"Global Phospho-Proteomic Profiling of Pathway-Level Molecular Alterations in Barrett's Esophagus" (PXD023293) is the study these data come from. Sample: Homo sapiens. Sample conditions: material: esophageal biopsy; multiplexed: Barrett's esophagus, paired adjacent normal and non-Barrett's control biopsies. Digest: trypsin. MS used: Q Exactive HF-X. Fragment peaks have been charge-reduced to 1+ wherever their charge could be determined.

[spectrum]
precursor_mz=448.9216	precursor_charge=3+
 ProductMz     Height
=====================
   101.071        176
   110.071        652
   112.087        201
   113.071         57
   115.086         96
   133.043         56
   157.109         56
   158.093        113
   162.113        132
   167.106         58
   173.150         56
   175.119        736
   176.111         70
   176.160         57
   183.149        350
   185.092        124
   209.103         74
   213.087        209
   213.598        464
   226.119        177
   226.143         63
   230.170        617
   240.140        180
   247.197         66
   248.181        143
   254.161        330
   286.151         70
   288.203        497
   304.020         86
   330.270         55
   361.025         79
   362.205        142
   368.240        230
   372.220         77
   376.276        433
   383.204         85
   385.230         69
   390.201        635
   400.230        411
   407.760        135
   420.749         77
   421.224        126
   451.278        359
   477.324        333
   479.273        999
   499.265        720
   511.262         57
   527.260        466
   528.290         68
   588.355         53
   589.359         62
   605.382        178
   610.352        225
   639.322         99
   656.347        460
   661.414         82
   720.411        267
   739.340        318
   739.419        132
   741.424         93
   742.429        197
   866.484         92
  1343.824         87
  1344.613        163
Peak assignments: y1 = 175.119, y3 = 400.230, y4 = 528.290, y5 = 656.347, y7 = 866.484, b2 = 254.161, b3(2+) = 176.111, b4 = 479.273, b4(2+) = 240.140, y1-H2O = 157.109, y1-NH3 = 158.093, y2-NH3 = 286.151, y3-NH3 = 383.204, y4-NH3 = 511.262, y5-NH3 = 639.322, b3-H2O(2+) = 167.106, a4 = 451.278, imm(Q) = 101.071, imm(R-NH3) = 112.087
Top candidate: RPPQPIQQPQR [99%]
Calculated mass: 1343.7422 Da
Mass error: +0.6 ppm
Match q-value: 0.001
Protein: Disintegrin and metalloproteinase domain-containing protein 10 (ADAM10, O14672)
Taxon: Homo sapiens
Precursor neutral mass: 1343.743 Da